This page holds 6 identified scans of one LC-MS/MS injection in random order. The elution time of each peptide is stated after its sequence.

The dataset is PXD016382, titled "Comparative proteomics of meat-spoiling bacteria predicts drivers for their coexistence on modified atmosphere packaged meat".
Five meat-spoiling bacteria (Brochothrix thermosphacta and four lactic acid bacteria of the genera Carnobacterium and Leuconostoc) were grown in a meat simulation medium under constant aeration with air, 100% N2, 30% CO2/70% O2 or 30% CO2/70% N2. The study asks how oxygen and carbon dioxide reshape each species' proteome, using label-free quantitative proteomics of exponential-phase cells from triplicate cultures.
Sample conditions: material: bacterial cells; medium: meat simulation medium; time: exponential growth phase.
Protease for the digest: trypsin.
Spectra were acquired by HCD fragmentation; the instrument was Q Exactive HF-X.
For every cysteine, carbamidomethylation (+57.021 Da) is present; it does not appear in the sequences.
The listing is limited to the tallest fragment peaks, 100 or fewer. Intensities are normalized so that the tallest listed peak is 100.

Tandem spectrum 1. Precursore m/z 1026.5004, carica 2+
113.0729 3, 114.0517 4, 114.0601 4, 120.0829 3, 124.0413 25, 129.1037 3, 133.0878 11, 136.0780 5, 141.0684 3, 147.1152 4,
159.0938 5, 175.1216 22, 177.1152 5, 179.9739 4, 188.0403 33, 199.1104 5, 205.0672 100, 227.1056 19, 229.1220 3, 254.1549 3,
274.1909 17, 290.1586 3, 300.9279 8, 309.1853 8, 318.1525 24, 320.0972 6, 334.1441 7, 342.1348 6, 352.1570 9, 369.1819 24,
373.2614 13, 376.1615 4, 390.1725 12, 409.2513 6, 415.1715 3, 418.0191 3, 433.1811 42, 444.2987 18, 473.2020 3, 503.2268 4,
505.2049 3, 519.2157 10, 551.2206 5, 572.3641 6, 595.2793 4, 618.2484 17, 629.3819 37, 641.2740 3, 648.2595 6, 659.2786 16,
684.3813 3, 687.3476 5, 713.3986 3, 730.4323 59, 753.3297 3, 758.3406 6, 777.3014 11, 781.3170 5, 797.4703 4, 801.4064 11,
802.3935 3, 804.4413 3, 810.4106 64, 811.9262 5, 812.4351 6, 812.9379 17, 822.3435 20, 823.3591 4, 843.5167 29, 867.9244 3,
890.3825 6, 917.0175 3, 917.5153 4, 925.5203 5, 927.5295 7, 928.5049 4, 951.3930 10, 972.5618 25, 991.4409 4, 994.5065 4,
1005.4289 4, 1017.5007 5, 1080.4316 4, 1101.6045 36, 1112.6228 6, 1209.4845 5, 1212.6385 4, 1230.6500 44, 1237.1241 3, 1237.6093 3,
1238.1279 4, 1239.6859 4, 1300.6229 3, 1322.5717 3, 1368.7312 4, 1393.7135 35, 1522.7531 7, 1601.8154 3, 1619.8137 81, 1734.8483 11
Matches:
- GM[Oxidation]LDPEYEEEITGQAVVR 99%
Peaks accounted for: 205.07 [b2], 1619.81 [y14], 810.41 [y14++], 730.43 [y7], 1230.65 [y11], 433.18 [b4], 629.38 [y6], 1101.60 [y10], 1393.71 [y12], 843.52 [y8], 972.56 [y9], 369.18 [b4-CH4SO], 318.15 [b3], 175.12 [y1], 822.34 [b7], 227.11 [internal PE], 444.30 [y4], 274.19 [y2], 659.28 [b6], 373.26 [y3], 390.17 [internal PEY], 801.41 [y14-H2O++], 777.30 [internal PEYEEE], 1734.85 [y15], 951.39 [b8], 519.22 [internal PEYE], 1522.75 [y13], 648.26 [internal PEYEE], 572.36 [y5], 342.13 [internal DPE], 199.11 [internal PE-CO], 1017.50 [precursor-H2O++], 136.08 [immonium Y], 1209.48 [b10], 1080.43 [b9], 376.16 [internal M[Oxidation]LD], 595.28 [b6-CH4SO], 1212.64 [y11-H2O], 141.07 [b2-CH4SO], 290.16 [a3], 867.92 [y15++], 229.12 [internal LD], 1322.57 [b11], 713.40 [y7-NH3], 415.17 [b4-H2O], 254.15 [b3-CH4SO], 641.27 [b6-H2O], 1601.82 [y14-H2O]
Retention time: 48.6 min

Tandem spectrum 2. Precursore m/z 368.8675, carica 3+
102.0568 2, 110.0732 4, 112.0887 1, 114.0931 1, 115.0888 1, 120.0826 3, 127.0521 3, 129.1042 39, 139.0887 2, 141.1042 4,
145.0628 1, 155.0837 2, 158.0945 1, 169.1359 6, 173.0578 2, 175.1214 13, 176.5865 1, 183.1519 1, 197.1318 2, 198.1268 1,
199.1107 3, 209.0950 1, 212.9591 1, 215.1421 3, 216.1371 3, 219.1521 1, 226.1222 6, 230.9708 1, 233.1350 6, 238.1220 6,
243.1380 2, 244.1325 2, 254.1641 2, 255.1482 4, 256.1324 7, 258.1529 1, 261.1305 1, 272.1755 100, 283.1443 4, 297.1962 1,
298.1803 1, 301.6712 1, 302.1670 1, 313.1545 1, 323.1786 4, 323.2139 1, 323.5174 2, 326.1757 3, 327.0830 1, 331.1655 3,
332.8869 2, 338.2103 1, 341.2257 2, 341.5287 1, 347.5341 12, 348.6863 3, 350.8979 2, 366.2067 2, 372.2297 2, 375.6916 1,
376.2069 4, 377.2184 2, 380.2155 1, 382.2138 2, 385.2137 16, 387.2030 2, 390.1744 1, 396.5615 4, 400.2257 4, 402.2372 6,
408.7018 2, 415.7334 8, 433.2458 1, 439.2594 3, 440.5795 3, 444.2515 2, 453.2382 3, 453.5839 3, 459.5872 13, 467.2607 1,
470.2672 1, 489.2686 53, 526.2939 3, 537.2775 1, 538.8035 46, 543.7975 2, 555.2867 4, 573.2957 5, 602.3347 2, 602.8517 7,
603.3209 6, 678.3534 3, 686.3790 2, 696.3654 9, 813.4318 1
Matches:
- M[Oxidation]IEISKDPR 99%
Peaks accounted for: 272.18 [y2], 175.12 [y1], 347.53 [precursor-CH4SO+++], 233.14 [a2], 255.15 [y2-NH3], 326.18 [b3-CH4SO], 331.17 [internal SKD], 526.29 [b5-CH4SO], 439.26 [b4-CH4SO], 602.33 [y5], 254.16 [y2-H2O], 444.25 [internal ISKD], 387.20 [y3], 102.06 [immonium E], 408.70 [b7-NH3++], 197.13 [b2-CH4SO], 158.09 [y1-NH3], 390.17 [b3], 112.09 [immonium R-NH3], 301.67 [y5++], 261.13 [b2], 258.15 [y4++], 313.15 [internal SKD-H2O]
Retention time: 29.1 min

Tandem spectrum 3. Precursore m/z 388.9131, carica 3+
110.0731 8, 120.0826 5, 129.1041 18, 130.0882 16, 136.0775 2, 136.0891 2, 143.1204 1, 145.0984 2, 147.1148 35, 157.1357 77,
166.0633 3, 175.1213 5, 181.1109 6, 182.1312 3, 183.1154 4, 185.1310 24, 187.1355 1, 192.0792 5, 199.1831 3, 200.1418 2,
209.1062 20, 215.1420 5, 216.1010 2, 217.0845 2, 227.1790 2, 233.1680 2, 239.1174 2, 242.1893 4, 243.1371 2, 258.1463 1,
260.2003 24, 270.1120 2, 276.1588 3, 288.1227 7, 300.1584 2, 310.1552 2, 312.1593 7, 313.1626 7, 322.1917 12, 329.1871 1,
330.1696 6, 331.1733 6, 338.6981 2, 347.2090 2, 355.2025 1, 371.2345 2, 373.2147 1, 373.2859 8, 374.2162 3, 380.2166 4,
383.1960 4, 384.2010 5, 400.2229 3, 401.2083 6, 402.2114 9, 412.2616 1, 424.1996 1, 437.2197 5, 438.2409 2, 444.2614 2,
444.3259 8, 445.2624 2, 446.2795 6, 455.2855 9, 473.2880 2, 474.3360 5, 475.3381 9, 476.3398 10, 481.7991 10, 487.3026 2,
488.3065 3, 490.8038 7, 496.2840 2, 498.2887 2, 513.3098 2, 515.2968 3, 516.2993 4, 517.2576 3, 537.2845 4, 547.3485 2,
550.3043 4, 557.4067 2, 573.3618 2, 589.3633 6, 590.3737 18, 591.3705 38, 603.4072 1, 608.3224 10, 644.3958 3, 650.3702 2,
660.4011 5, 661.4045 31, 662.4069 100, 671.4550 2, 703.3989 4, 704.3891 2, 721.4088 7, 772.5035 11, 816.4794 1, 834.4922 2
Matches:
- AIAHTNIALIK 99%
Peaks accounted for: 157.14 [a2], 147.11 [y1], 260.20 [y2], 185.13 [b2], 129.10 [y1-H2O], 130.09 [y1-NH3], 322.19 [internal IAH], 772.50 [y7], 608.32 [b6], 481.80 [y9-H2O++], 455.29 [y8++], 110.07 [immonium H], 444.33 [y4], 373.29 [y3], 490.80 [y9++], 721.41 [b7], 446.28 [y8-H2O++], 703.40 [b7-H2O], 242.19 [y2-H2O], 400.22 [internal TNIA], 671.46 [y6], 310.16 [internal AHT], 547.35 [y10++], 704.39 [b7-NH3], 557.41 [y5], 444.26 [b9-H2O++], 424.20 [internal AHTN], 329.19 [internal TNI], 412.26 [internal NIAL]
Retention time: 39.0 min

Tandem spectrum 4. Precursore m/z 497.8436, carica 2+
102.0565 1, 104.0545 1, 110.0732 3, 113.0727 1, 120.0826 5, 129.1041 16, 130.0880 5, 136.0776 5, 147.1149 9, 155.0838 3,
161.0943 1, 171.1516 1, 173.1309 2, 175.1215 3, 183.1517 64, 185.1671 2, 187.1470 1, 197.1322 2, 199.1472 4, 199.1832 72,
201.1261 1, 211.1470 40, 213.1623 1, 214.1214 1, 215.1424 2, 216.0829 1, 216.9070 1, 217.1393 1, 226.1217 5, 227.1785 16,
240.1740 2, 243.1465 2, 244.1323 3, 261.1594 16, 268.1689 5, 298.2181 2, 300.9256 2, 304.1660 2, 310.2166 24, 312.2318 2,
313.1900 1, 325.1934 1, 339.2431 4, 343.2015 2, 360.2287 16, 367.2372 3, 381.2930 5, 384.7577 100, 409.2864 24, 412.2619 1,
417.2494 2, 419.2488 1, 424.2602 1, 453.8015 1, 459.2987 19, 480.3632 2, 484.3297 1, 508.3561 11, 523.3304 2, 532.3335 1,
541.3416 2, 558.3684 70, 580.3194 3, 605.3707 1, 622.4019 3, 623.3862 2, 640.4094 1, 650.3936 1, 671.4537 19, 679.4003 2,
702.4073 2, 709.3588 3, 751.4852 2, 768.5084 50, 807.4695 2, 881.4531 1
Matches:
- LIPIVVVNK 99%
Peaks accounted for: 384.76 [y7++], 199.18 [a2], 558.37 [y5], 183.15 [internal IP-CO], 768.51 [y7], 211.15 [internal IP], 409.29 [internal PIVV], 310.22 [internal PIV], 459.30 [y4], 671.45 [y6], 129.10 [y1-H2O], 261.16 [y2], 360.23 [y3], 227.18 [b2], 508.36 [internal PIVVV], 147.11 [y1], 130.09 [y1-NH3], 199.15 [internal VV], 244.13 [y2-NH3], 622.40 [internal PIVVVN], 298.22 [internal VVV], 751.49 [y7-NH3], 343.20 [y3-NH3], 541.34 [y5-NH3], 185.17 [internal IV-CO], 243.15 [y2-H2O], 312.23 [internal IVV], 412.26 [internal VVVN], 313.19 [internal VVN], 213.16 [internal IV], 214.12 [internal VN], 171.15 [internal VV-CO]
Likely co-fragmented peptide: TSGAFIMLR [z=2] - 175.12 [y1], 419.25 [y3], 532.33 [y4], 679.40 [y5], 807.47 [y7]
Retention time: 50.5 min

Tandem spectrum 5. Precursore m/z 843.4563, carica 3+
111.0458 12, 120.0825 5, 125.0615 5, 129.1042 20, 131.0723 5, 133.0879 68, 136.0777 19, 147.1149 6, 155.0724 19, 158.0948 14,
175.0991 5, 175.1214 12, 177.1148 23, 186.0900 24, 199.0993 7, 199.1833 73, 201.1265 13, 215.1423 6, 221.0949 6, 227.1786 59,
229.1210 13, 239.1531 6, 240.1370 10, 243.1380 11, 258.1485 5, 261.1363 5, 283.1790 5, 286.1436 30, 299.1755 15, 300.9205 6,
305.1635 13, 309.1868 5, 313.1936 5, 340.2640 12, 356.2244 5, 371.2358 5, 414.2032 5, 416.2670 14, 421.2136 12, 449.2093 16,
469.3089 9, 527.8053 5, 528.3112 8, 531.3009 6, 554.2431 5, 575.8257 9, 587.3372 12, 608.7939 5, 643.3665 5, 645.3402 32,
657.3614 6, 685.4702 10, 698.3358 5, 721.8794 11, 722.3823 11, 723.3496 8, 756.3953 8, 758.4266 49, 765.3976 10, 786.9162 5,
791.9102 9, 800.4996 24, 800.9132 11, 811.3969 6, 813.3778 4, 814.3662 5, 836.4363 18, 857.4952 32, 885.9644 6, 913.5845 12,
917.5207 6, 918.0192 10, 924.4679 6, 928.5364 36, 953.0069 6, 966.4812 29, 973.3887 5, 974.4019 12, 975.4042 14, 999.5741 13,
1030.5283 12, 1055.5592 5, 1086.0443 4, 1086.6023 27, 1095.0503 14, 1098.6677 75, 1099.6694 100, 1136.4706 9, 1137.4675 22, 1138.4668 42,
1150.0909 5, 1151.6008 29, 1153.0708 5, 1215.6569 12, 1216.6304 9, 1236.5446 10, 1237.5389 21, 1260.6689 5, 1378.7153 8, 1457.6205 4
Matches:
- LIIEKPFGHDYESAAVLNDQIR 99%
Peaks accounted for: 199.18 [a2], 227.18 [b2], 758.43 [y6], 928.54 [y8], 857.50 [y7], 645.34 [y5], 1151.60 [y20++], 966.48 [y17++], 1086.60 [y10], 136.08 [immonium Y], 836.44 [b15++], 1095.05 [y19++], 416.27 [y3], 158.09 [y1-NH3], 999.57 [y9], 175.12 [y1], 1215.66 [y11], 340.26 [b3], 1030.53 [y18++], 722.38 [b12++ M+1], 721.88 [b12++], 800.91 [b14++], 765.40 [b13++], 469.31 [b4], 575.83 [b10++], 791.91 [b14-H2O++], 756.40 [b13-H2O++], 1378.72 [y12], 657.36 [b11++], 885.96 [b16++], 531.30 [y4], 554.24 [internal PFGHD], 371.24 [internal IEK], 120.08 [immonium F], 356.22 [internal IIE], 1086.04 [y19-H2O++]
Retention time: 48.7 min

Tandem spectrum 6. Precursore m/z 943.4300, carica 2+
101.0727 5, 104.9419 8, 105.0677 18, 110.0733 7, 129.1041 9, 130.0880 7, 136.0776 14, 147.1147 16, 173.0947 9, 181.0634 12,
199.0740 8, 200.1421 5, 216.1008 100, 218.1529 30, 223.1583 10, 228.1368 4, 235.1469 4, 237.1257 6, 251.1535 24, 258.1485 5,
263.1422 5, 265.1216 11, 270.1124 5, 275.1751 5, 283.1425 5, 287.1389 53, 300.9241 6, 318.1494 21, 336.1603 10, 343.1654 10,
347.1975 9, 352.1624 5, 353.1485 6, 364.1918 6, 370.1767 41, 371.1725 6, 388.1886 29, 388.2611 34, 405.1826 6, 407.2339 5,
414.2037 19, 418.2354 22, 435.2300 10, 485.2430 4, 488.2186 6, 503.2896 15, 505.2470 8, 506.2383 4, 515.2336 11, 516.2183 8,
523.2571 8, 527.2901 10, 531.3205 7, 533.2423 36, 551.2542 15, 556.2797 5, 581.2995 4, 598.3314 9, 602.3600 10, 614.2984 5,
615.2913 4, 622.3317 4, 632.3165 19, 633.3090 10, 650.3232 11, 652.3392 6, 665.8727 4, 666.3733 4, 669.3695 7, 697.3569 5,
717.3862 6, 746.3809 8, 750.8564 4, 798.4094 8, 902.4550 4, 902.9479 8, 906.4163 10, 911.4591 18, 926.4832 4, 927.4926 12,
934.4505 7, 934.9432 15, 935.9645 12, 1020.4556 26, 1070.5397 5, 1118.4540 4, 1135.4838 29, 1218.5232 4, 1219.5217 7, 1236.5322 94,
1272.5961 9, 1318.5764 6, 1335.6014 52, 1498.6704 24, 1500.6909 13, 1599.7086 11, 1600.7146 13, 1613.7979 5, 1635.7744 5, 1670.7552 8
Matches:
- SQATYVTDNCNEDGIAK 99%
Peaks accounted for: 216.10 [b2], 1236.53 [y11], 287.14 [b3], 1335.60 [y12], 370.18 [b4-H2O], 533.24 [b5-H2O], 388.26 [y4], 218.15 [y2], 1135.48 [y10], 388.19 [b4], 1020.46 [y9], 1498.67 [y13], 318.15 [internal ATY-H2O], 632.32 [b6-H2O], 147.11 [y1], 503.29 [y5], 551.25 [b5], 136.08 [immonium Y], 1600.71 [y14 M+1], 1599.71 [y14], 265.12 [internal TY], 650.32 [b6], 906.42 [y8], 336.16 [internal ATY], 435.23 [internal ATYV], 173.09 [internal AT], 129.10 [y1-H2O], 746.38 [y7], 523.26 [a5], 1670.76 [y15], 199.07 [b2-NH3], 130.09 [y1-NH3], 237.13 [internal TY-CO], 364.19 [internal TYV], 1318.58 [y12-NH3], 263.14 [internal YV], 101.07 [immonium Q], 200.14 [y2-H2O], 270.11 [b3-NH3], 235.15 [internal YV-CO], 1118.45 [y10-NH3], 622.33 [a6], 1218.52 [y11-H2O]
Retention time: 34.1 min